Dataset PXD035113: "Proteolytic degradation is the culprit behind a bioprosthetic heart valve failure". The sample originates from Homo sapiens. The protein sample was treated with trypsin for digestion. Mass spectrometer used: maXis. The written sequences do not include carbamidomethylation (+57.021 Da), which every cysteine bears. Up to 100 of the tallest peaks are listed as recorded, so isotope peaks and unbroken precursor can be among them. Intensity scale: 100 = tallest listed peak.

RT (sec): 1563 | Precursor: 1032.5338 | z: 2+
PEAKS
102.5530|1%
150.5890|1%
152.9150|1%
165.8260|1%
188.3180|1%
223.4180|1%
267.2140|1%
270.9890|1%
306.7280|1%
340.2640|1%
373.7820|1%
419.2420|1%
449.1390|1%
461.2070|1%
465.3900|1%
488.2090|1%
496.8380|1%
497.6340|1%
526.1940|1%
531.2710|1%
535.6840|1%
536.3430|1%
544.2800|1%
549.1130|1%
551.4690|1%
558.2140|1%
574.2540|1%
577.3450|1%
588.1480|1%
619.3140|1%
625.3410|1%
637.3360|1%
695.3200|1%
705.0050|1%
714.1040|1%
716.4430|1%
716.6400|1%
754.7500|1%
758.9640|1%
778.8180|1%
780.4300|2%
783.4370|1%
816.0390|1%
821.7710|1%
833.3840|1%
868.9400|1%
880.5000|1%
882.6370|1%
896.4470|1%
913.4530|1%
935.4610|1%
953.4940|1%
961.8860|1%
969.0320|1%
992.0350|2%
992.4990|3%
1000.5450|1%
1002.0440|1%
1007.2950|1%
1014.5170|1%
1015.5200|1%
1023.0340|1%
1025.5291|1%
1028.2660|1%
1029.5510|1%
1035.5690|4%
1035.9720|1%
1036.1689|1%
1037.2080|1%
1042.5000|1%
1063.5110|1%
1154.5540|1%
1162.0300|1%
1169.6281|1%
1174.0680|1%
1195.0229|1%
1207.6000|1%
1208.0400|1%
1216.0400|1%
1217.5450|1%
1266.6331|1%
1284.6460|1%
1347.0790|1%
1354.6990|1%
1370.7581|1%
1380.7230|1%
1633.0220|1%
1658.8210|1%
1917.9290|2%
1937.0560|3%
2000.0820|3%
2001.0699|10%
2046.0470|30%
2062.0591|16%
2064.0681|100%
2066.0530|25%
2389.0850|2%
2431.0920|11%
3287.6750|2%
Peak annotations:
| m/z | ion |
|---|---|
| 536.34 | y4+ |
| 780.43 | y6+ +PM(ox) |
| 1169.63 | y10+ |
| 695.32 | b6+ |
| 1042.50 | b9+ +SLF |
| 1284.65 | b12+ +GGK |
| 1917.93 | b17+ |
| 1266.63 | b12-H2O+ |
| 868.94 | b16-H2O++ |
| 2064.07 | parent+ |
Possible identities: {"EPAHLM(ox)SLFGGKPM(ox)IIYK": "60%"}
Observed mass: 2063.053 Da